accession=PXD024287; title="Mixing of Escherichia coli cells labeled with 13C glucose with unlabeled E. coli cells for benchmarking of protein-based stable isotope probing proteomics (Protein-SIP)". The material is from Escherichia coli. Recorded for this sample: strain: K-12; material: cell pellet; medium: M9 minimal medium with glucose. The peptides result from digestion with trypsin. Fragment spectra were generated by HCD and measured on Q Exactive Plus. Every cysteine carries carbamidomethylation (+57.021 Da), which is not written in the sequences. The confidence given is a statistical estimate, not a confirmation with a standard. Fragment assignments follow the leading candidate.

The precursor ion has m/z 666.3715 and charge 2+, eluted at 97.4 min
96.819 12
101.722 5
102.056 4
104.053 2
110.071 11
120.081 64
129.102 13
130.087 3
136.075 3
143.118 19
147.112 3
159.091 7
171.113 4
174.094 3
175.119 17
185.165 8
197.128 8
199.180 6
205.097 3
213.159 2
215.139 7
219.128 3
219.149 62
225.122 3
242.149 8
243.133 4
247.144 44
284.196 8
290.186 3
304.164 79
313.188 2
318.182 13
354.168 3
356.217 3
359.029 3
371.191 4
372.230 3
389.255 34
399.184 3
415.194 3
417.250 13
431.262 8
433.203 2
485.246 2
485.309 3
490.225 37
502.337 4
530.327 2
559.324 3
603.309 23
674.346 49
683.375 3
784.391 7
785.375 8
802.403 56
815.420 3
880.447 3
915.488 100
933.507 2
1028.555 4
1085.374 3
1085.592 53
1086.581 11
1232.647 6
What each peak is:
- y1 +R, 175.119
- y3 +EE, 433.203
- y4 +G, 490.225
- y5 +L, 603.309
- y6 +A, 674.346
- y7 +Q, 802.403
- y8 +L, 915.488
- y10 +GI, 1085.592
- b2 +VF, 247.144
- b3 +G, 304.164
- b4 +I, 417.250
- y3-H2O, 415.194
- y7-H2O, 784.391
- y7-NH3, 785.375
- a2, 219.149
- a4, 389.255
- int(GI-CO), 143.118
- int(GI), 171.113
- int(FG), 205.097
- int(LQ), 242.149
- int(GIL), 284.196
- int(LQA), 313.188
- int(FGI), 318.182
- int(ALGE), 371.191
- int(FGIL), 431.262
- immonium E, 102.056
- immonium F, 120.081
Leading candidate: VFGILQALGEER - 99%
Modified residues: none
Elemental formula: C60H98N16O18
Monoisotopic mass: 1330.7245 Da
Explained intensity: 81%
Taxon: Escherichia coli
Measured neutral mass: 1330.728 Da